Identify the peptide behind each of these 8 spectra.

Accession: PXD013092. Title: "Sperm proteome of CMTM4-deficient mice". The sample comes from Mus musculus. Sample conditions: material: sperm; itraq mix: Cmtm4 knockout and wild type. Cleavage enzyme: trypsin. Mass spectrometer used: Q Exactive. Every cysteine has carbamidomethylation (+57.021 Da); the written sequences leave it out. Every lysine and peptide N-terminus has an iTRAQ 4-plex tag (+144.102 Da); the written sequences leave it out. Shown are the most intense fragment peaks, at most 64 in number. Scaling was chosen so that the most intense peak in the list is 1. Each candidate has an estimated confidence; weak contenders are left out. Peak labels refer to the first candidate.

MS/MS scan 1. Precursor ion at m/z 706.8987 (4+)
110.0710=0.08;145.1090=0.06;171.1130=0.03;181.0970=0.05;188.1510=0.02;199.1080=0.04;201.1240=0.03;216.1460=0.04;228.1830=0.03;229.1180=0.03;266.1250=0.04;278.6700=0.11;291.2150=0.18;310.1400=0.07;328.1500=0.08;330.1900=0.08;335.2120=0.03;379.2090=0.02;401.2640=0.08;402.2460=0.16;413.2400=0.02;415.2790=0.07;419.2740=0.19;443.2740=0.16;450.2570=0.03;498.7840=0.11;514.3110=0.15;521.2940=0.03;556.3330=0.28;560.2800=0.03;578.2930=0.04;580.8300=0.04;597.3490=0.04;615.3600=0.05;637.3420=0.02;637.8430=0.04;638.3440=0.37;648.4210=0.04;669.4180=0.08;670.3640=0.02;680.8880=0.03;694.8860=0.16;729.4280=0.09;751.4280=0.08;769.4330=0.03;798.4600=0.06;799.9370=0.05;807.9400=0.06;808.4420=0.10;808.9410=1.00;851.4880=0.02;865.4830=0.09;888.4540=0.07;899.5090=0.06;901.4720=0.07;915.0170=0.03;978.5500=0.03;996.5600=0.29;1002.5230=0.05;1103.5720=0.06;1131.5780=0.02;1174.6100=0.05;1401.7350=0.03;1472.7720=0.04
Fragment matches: 291.2150 = y1+ | 419.2740 = y2+ | 556.3330 = y3+ | 278.6700 = y3++ | 669.4180 = y4+ | 335.2120 = y4++ | 798.4600 = y5+ | 899.5090 = y6+ | 450.2570 = y6++ | 996.5600 = y7+ | 498.7840 = y7++ | 216.1460 = b1+ | 330.1900 = b3+ | 443.2740 = b4+ | 514.3110 = b5+ | 615.3600 = b6+ | 888.4540 = b9+ | 580.8300 = b10++ | 638.3440 = b11++ | 694.8860 = b12++ | 751.4280 = b13++ | 808.9410 = b14++ | 865.4830 = b15++ | 915.0170 = b16++ | 401.2640 = y2-H2O+ | 402.2460 = y2-NH3+ | 978.5500 = y7-H2O+ | 597.3490 = b6-H2O+ | 799.9370 = b14-H2O++ | 188.1510 = a1+ | 415.2790 = a4+ | 171.1130 = internal GL | 181.0970 = internal PT-H2O | 199.1080 = internal PT | 201.1240 = internal DI-CO | 229.1180 = internal DI | 266.1250 = internal HQ | 310.1400 = internal PTE-H2O | 328.1500 = internal PTE | 379.2090 = internal IHQ | 560.2800 = internal GDKD | 578.2930 = internal PTEIH | 110.0710 = H immonium | 145.1090 = intact tag
Candidate sequences:
* AGGLATTGDKDILDIVPTEIHQK 99%
Modified residues: only the fixed ones | Molecular formula: C116[13C]9H210N31[15N]3O39

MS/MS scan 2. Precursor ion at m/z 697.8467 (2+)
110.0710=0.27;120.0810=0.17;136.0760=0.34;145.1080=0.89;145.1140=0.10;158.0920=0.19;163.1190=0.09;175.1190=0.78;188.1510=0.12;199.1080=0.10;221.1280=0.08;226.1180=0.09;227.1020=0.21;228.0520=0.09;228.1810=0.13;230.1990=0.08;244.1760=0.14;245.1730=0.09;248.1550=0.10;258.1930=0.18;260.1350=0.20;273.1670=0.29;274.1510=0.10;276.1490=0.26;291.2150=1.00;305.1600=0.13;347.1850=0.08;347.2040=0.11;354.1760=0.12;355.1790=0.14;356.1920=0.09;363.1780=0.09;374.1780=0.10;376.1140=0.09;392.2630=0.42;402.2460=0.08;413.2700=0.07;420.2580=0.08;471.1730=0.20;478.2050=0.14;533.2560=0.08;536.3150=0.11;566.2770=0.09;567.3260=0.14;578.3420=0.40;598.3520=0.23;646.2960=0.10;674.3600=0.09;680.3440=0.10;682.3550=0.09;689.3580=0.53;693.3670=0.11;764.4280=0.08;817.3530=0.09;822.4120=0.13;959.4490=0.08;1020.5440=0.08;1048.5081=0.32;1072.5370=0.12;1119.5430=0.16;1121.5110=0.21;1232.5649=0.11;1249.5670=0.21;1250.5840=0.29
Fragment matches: 291.2150 = y1+ | 392.2630 = y2+ | 578.3420 = y3+ | 693.3670 = y4+ | 822.4120 = y5+ | 1048.5081 = y7+ | 1119.5430 = y8+ | 276.1490 = b1+ | 347.1850 = b2+ | 817.3530 = b6+ | 248.1550 = a1+ | 471.1730 = internal PEED | 145.1080 = intact tag
Candidate sequences:
* MAPEEDWTK 99%
Modified residues: only the fixed ones | Molecular formula: C56[13C]6H95N13[15N]2O19S | Protein match: GDP-fucose protein O-fucosyltransferase 2 (Pofut2, Q8VHI3) | Location: 267-275 | Species: Mus musculus

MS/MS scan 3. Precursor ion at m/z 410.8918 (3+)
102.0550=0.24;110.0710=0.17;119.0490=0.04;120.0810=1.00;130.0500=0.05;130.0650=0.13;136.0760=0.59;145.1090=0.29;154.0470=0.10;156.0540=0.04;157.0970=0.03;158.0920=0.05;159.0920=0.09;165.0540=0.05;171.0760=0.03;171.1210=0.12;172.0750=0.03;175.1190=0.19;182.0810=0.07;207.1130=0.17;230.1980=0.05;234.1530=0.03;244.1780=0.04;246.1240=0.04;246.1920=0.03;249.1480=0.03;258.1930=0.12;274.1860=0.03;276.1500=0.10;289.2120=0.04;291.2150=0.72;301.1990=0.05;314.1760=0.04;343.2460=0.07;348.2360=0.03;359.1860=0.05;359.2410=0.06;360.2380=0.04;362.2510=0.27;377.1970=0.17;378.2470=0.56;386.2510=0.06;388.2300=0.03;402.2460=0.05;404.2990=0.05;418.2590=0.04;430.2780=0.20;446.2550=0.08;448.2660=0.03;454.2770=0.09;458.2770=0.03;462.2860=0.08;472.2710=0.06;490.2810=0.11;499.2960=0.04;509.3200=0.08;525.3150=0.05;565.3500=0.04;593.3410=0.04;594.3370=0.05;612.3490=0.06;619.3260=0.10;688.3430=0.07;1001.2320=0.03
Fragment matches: 291.2150 = y1+ | 378.2470 = y2+ | 525.3150 = y3+ | 612.3490 = y4+ | 276.1500 = b1+ | 377.1970 = b2+ | 490.2810 = b3+ | 619.3260 = b4+ | 274.1860 = y1-NH3+ | 360.2380 = y2-H2O+ | 594.3370 = y4-H2O+ | 359.1860 = b2-H2O+ | 472.2710 = b3-H2O+ | 688.3430 = b5-H2O+ | 462.2860 = a3+ | 102.0550 = E immonium | 120.0810 = F immonium | 145.1090 = intact tag
Candidate sequences:
* MTLESFSK 99%
Modified residues: only the fixed ones | Molecular formula: C49[13C]6H91N11[15N]2O16S | Protein match: Glutathione S-transferase omega-1 (Gsto1, O09131) | Location: 115-122 | Species: Mus musculus

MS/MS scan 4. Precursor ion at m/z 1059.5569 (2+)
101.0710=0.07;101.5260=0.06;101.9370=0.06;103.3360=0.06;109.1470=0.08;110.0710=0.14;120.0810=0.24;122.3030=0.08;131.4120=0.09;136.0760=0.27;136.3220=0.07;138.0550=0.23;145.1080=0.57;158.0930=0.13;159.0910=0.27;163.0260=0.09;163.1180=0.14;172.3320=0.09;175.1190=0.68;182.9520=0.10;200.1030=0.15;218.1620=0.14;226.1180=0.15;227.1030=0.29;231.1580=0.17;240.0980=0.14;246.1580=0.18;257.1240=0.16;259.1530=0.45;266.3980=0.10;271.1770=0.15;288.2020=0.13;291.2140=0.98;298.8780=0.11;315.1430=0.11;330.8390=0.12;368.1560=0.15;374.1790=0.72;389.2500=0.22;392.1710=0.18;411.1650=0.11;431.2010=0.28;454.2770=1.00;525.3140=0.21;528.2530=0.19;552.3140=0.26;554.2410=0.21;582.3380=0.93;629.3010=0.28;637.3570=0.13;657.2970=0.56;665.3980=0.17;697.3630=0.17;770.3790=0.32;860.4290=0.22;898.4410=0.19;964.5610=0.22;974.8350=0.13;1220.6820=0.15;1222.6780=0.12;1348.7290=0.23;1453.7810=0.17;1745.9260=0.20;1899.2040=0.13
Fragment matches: 175.1190 = y1+ | 288.2020 = y2+ | 389.2500 = y3+ | 552.3140 = y4+ | 665.3980 = y5+ | 964.5610 = y7+ | 1220.6820 = y9+ | 1348.7290 = y10+ | 259.1530 = b1+ | 374.1790 = b2+ | 431.2010 = b3+ | 528.2530 = b4+ | 657.2970 = b5+ | 770.3790 = b6+ | 898.4410 = b7+ | 158.0930 = y1-NH3+ | 271.1770 = y2-NH3+ | 231.1580 = a1+ | 629.3010 = a5+ | 101.0710 = Q immonium | 136.0760 = Y immonium | 159.0910 = W immonium | 145.1080 = intact tag
Candidate sequences:
* NDGPEIQQQWLLYTIR 99%
Modified residues: only the fixed ones | Molecular formula: C93[13C]3H148N25[15N]O28 | Protein match: Dynein axonemal heavy chain 2 (Dnah2, P0C6F1) | Location: 847-862 | Species: Mus musculus

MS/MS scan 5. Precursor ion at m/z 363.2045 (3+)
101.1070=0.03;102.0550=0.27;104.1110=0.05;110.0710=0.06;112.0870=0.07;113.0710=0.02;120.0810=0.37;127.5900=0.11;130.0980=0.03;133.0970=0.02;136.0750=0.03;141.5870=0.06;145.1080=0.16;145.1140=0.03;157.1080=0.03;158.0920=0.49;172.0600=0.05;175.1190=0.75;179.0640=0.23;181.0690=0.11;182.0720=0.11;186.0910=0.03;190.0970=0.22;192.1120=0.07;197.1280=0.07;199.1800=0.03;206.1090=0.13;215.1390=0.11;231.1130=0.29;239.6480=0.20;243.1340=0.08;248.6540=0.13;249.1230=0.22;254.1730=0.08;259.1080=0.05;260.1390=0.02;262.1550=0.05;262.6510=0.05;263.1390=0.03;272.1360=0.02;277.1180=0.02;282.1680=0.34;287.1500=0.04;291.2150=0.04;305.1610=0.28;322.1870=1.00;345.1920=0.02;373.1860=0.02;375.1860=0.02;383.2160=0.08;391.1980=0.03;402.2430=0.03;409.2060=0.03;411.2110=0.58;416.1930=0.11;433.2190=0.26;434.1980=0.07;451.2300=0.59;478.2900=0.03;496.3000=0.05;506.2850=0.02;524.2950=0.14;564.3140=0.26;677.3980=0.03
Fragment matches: 175.1190 = y1+ | 322.1870 = y2+ | 451.2300 = y3+ | 564.3140 = y4+ | 677.3980 = y5+ | 282.1680 = b1+ | 141.5870 = b1++ | 411.2110 = b2+ | 206.1090 = b2++ | 524.2950 = b3+ | 262.6510 = b3++ | 157.1080 = y1-H2O+ | 158.0920 = y1-NH3+ | 305.1610 = y2-NH3+ | 433.2190 = y3-H2O+ | 506.2850 = b3-H2O+ | 254.1730 = a1+ | 383.2160 = a2+ | 496.3000 = a3+ | 215.1390 = internal EL-CO | 243.1340 = internal EL | 249.1230 = internal EF-CO | 259.1080 = internal EF-H2O | 277.1180 = internal EF | 102.0550 = E immonium | 110.0710 = H immonium | 112.0870 = R-NH3 immonium | 120.0810 = F immonium | 145.1080 = intact tag
Candidate sequences:
* HELIEFR 99%
Modified residues: only the fixed ones | Molecular formula: C47[13C]3H78N13[15N]O13

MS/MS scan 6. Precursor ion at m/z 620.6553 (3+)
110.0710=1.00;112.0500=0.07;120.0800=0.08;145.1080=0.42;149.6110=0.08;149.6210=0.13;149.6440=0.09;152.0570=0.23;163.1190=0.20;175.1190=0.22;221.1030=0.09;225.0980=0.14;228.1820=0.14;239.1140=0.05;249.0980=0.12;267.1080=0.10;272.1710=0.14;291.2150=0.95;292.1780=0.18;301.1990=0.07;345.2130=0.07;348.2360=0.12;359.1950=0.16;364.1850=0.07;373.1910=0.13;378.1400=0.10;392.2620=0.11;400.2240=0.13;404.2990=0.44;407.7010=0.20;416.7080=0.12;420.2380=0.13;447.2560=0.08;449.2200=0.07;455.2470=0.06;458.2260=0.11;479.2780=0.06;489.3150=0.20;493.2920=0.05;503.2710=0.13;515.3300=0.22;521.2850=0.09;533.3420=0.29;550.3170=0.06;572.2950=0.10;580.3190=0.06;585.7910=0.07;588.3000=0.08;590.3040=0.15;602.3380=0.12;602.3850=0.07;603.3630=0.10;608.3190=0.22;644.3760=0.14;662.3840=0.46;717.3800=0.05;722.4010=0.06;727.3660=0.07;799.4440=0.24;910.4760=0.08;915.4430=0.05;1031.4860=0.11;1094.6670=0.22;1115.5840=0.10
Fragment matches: 291.2150 = y1+ | 404.2990 = y2+ | 533.3420 = y3+ | 662.3840 = y4+ | 799.4440 = y5+ | 400.2240 = y5++ | 1115.5840 = y8+ | 292.1780 = b1+ | 420.2380 = b2+ | 521.2850 = b3+ | 608.3190 = b4+ | 373.1910 = b5++ | 416.7080 = b6++ | 515.3300 = y3-H2O+ | 644.3760 = y4-H2O+ | 910.4760 = y6-NH3+ | 455.2470 = y6-H2O++ | 503.2710 = b3-H2O+ | 590.3040 = b4-H2O+ | 727.3660 = b5-H2O+ | 364.1850 = b5-H2O++ | 407.7010 = b6-H2O++ | 915.4430 = b7-H2O+ | 458.2260 = b7-H2O++ | 493.2920 = a3+ | 580.3190 = a4+ | 225.0980 = internal SH | 239.1140 = internal HE-CO | 249.0980 = internal HE-H2O | 267.1080 = internal HE | 110.0710 = H immonium | 120.0800 = F immonium | 145.1080 = intact tag
Candidate sequences:
* FQTSHSTQHEELK 99%
Modified residues: only the fixed ones | Molecular formula: C75[13C]6H126N22[15N]2O26

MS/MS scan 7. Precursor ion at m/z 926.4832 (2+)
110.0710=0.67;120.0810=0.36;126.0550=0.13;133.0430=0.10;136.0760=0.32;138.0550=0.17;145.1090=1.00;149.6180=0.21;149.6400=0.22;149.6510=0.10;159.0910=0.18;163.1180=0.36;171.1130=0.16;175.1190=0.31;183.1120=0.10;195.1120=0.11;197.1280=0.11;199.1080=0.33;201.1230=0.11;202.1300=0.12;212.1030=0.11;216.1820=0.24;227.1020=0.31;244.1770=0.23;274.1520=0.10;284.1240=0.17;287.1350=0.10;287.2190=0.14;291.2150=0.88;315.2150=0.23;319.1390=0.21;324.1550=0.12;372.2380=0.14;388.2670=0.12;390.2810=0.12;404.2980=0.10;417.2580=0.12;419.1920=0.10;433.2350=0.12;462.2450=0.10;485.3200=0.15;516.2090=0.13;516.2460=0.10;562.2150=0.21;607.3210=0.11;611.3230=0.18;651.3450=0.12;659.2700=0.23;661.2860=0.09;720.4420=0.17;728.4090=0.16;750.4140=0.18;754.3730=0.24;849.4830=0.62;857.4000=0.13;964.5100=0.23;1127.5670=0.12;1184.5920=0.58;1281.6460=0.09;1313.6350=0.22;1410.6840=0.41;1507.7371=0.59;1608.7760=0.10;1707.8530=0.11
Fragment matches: 651.3450 = y5+ | 750.4140 = y6+ | 849.4830 = y7+ | 964.5100 = y8+ | 1127.5670 = y9+ | 1184.5920 = y10+ | 1313.6350 = y11+ | 1410.6840 = y12+ | 1507.7371 = y13+ | 754.3730 = y13++ | 1608.7760 = y14+ | 244.1770 = b1+ | 287.1350 = y2-NH3+ | 216.1820 = a1+ | 284.1240 = internal PEG | 324.1550 = internal PPE | 562.2150 = internal PEGYD | 659.2700 = internal PPEGYD | 661.2860 = internal PEGYDV | 120.0810 = F immonium | 136.0760 = Y immonium | 145.1090 = intact tag
Candidate sequences:
* VTPPEGYDVVTVFRE 99%
Modified residues: only the fixed ones | Molecular formula: C82[13C]3H130N19[15N]O26 | Protein match: PDZ and LIM domain protein 1 (Pdlim1, O70400) | Location: 313-327 | Species: Mus musculus

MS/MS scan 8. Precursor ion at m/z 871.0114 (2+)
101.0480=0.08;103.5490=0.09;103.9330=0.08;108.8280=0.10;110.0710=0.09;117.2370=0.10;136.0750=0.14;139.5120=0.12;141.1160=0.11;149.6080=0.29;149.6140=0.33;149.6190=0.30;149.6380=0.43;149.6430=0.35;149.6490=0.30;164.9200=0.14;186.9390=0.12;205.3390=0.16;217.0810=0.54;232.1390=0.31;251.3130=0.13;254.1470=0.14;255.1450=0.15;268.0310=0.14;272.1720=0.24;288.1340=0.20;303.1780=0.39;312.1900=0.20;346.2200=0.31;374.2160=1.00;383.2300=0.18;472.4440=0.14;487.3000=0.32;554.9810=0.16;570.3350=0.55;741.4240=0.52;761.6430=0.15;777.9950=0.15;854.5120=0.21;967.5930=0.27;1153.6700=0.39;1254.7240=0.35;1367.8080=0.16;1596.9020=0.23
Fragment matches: 272.1720 = y2+ | 741.4240 = y7+ | 854.5120 = y8+ | 967.5930 = y9+ | 1153.6700 = y10+ | 1254.7240 = y11+ | 1367.8080 = y12+ | 232.1390 = b1+ | 303.1780 = b2+ | 374.2160 = b3+ | 487.3000 = b4+ | 255.1450 = y2-NH3+ | 570.3350 = b5-H2O+ | 346.2200 = a3+ | 288.1340 = internal TW | 312.1900 = internal IPT | 383.2300 = internal PTLA
Candidate sequences:
* SAALTWLIPTLASPR 99%
Modified residues: only the fixed ones | Molecular formula: C78[13C]3H133N20[15N]O21 | Protein match: GATA zinc finger domain-containing protein 1 (Gatad1, Q920S3) | Location: 179-193 | Species: Mus musculus